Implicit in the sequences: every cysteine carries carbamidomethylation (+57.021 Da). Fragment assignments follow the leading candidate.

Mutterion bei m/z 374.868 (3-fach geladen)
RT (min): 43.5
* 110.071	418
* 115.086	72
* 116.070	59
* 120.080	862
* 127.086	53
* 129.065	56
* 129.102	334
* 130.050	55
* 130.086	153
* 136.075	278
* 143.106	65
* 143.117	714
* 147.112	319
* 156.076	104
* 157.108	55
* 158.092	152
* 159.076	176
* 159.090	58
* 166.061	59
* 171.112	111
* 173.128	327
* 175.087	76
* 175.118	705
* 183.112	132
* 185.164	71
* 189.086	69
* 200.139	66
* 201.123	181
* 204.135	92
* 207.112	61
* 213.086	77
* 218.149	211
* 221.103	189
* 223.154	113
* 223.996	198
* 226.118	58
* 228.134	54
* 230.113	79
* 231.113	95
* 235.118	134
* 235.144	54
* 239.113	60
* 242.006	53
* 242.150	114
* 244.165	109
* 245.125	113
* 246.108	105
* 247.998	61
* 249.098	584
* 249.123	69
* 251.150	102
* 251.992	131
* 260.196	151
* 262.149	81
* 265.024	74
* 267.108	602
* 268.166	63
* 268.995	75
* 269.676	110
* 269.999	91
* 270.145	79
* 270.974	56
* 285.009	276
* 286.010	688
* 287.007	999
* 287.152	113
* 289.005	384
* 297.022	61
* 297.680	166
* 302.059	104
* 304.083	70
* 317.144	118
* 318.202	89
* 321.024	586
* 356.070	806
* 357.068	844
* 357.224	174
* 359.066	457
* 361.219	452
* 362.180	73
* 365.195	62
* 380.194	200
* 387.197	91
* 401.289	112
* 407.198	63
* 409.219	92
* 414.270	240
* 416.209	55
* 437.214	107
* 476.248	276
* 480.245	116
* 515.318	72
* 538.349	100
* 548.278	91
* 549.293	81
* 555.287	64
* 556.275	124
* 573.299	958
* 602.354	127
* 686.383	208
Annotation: 175.118: y1 +R, 361.219: y3 +SV, 476.248: y4 +D, 573.299: y5 +P, 287.152: y5^2+, 686.383: y6 +I, 171.112: b2 +GL, 437.214: b4 +EH, 157.108: y1-18, 158.092: y1-17, 230.113: y4-17^2+, 555.287: y5-18, 556.275: y5-17, 143.117: a2, 409.219: a4, 362.180: LEH-18 internal, 380.194: LEH internal, 110.071: Imm-H
Call: GLEHIPDSVR
Conf.: 99%
Formula: C48H79N15O16
Intensity explained: 25%
Neutral mass: 1121.582 Da

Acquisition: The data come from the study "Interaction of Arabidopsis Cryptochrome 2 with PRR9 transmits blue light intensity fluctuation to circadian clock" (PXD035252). Source species: Arabidopsis thaliana. Conditions of this sample: genotype: PRR9:PRR9-GFP transgenic; material: seedlings; treatment: blue light 40 µmol m-2 s-1; time: 5 h blue light from ZT0 (ZT5); medium: MS medium with 3% sucrose; extract: GFP-Trap immunoprecipitation of PRR9-GFP, on-bead trypsin digest. Peptides were generated by digestion with trypsin. Mass spectrometer: Orbitrap Fusion Lumos. Fragmentation method: HCD.